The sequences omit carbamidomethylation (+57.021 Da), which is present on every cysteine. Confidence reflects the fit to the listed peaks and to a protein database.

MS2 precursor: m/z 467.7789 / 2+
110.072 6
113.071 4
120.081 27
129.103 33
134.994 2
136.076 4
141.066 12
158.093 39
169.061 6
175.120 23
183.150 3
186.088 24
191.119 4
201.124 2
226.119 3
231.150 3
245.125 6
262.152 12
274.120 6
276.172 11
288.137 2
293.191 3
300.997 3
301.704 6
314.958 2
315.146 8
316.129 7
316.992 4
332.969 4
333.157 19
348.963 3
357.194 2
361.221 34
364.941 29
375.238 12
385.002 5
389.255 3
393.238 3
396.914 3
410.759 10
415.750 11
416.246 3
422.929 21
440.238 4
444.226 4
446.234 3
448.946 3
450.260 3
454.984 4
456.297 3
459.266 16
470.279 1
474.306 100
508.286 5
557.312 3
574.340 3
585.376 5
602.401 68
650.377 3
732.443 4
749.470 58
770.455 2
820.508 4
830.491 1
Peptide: NAFKLVSR
Reliability: very strong
Formula: C42H71N13O11; Calculated mass: 933.5396 Da; Precursor error: +3.9 ppm; Share of listed intensity explained: 71%; Backbone bonds with an ion: 7 of 7; Protein: Spermatogenesis-associated protein 13 (SPATA13, Q96N96); Species: Homo sapiens; Precursor neutral mass: 933.543 Da; Order not shown by the fragments: none
Peak labels: y4 at 474.306 | y5 at 602.401 | y6 at 749.470 | a2 at 158.093 | y3 at 361.221 | F immonium at 120.081 | b2 at 186.088 | y1 at 175.120 | b3 at 333.157 | precursor-NH3++ at 459.266 | y6++ at 375.238 | y2 at 262.152 | internal FK at 276.172 | y7++ at 410.759 | b3-H2O at 315.146 | b3-NH3 at 316.129 | y2-NH3 at 245.125 | y5++ at 301.704 | b2-NH3 at 169.061 | y5-NH3 at 585.376 | y7 at 820.508 | y6-NH3 at 732.443 | b4-NH3 at 444.226 | y4-H2O at 456.297 | b5-NH3 at 557.312 | internal FKL at 389.255 | y5-NH3++ at 293.191 | b5 at 574.340

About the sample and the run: Source species: Homo sapiens. Proteins were cut into peptides with trypsin. Dissociation method: HCD.